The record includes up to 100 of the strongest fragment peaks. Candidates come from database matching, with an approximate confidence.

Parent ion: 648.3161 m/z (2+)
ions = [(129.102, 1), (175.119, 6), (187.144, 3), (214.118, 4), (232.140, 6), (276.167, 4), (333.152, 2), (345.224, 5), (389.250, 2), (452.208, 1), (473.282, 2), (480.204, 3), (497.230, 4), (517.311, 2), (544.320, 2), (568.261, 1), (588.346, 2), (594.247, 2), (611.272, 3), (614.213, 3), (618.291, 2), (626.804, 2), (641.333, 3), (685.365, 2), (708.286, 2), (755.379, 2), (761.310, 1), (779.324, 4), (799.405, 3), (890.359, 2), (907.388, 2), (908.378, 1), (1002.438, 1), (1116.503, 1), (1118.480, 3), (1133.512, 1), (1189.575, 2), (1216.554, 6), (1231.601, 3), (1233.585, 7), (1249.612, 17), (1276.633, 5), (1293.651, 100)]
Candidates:
- VNLENNAQITR with an aluminium ion in place of three protons (+23.958 Da) (unlocalised) (prob. 90%)
Protein match: RemA (remA, A5FLS4)
Measured neutral mass: 1294.618 Da
Fragment ions: y1 at 175.119; b2 at 214.118; y2 at 276.167; y3 at 389.250; a4 at 452.208; b4 at 480.204; y4 at 517.311; y5 at 588.346; b5 at 594.247; y6-NH3 at 685.365; b6 at 708.286; b7-H2O at 761.310; b7 at 779.324; y7-NH3 at 799.405; b8-NH3 at 890.359; b8 at 907.388

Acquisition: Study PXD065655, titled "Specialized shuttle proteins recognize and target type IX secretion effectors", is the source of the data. Taxon: Flavobacterium johnsoniae. The sample: strain: CJ1827 (streptomycin-resistant derivative of ATCC 17061); material: cell lysate; medium: Casitone Yeast Extract (CYE); extract: anti-GFP co-immunoprecipitation after DSSO cross-linking. Digestion of the proteins employed trypsin. Analysis was carried out on Q Exactive Plus. Where isotope peaks gave a fragment's charge, it was converted to its singly charged m/z.